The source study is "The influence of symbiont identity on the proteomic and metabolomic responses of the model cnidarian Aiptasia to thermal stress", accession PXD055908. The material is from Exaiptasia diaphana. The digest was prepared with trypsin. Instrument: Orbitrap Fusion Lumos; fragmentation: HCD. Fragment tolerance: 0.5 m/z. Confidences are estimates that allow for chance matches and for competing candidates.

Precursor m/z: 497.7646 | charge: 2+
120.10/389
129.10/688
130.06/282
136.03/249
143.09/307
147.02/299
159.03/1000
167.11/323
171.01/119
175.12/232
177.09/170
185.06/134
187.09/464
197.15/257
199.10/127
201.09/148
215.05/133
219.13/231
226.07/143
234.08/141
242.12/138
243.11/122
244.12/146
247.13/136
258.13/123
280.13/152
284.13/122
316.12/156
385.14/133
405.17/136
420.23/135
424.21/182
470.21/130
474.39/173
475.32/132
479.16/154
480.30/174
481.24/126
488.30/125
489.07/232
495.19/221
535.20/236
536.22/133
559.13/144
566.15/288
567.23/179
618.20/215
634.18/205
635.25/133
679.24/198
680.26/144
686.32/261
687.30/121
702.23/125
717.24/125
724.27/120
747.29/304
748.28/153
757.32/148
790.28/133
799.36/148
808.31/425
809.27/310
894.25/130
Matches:
* SVELAANYK, almost certain, 99%
Modified residues: none
Theoretical neutral mass: 993.5131 Da
Error: +1.5 ppm
Share of listed intensity explained: 31%
From protein: transketolase (A0A913XI36)
Protein's organism: Exaiptasia diaphana
Observed mass: 993.515 Da
Stretches of unproven order: S1-V2, N7-Y8
Peak identities:
120.10/389 "?"
129.10/688 "y1-H2O"
130.06/282 "?"
136.03/249 "Y immonium"
143.09/307 "?"
147.02/299 "y1"
159.03/1000 "a2"
167.11/323 "?"
171.01/119 "?"
175.12/232 "?"
177.09/170 "?"
185.06/134 "?"
187.09/464 "b2"
197.15/257 "?"
199.10/127 "?"
201.09/148 "?"
215.05/133 "?"
219.13/231 "?"
226.07/143 "?"
234.08/141 "?"
242.12/138 "?"
243.11/122 "?"
244.12/146 "?"
247.13/136 "?"
258.13/123 "?"
280.13/152 "?"
284.13/122 "?"
316.12/156 "b3"
385.14/133 "?"
405.17/136 "?"
420.23/135 "?"
424.21/182 "y3"
470.21/130 "?"
474.39/173 "?"
475.32/132 "?"
479.16/154 "?"
480.30/174 "?"
481.24/126 "?"
488.30/125 "?"
489.07/232 "?"
495.19/221 "y4"
535.20/236 "?"
536.22/133 "?"
559.13/144 "?"
566.15/288 "y5"
567.23/179 "?"
618.20/215 "?"
634.18/205 "?"
635.25/133 "?"
679.24/198 "y6"
680.26/144 "?"
686.32/261 "?"
687.30/121 "?"
702.23/125 "?"
717.24/125 "?"
724.27/120 "?"
747.29/304 "?"
748.28/153 "?"
757.32/148 "?"
790.28/133 "?"
799.36/148 "?"
808.31/425 "y7"
809.27/310 "?"
894.25/130 "?"